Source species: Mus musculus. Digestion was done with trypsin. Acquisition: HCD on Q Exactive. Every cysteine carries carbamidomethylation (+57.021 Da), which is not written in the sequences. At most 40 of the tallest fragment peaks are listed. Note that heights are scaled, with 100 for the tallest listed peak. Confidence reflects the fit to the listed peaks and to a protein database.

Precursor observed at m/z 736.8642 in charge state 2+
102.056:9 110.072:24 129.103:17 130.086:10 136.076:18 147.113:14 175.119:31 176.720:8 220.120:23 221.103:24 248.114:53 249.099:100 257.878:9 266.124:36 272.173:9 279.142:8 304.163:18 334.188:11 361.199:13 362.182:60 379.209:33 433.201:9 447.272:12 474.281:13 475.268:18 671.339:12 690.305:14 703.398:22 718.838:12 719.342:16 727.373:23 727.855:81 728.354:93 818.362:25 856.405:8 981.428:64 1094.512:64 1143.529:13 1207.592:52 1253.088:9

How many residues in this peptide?
Residues: 11.

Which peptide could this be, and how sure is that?
1. QHLLYQQEEER	0.99

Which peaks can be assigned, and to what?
{"102.056": "Imm-E", "110.072": "Imm-H", "136.076": "Imm-Y", "175.119": "y1", "248.114": "b2-18", "249.099": "b2-17", "266.124": "b2", "304.163": "y2", "361.199": "b3-18", "362.182": "b3-17", "379.209": "b3", "433.201": "y3", "474.281": "b4-18", "475.268": "b4-17", "690.305": "y5", "727.855": "parent-18^2+", "728.354": "parent-17^2+", "818.362": "y6", "981.428": "y7", "1094.512": "y8", "1207.592": "y9"}

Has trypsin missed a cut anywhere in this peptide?
No, none.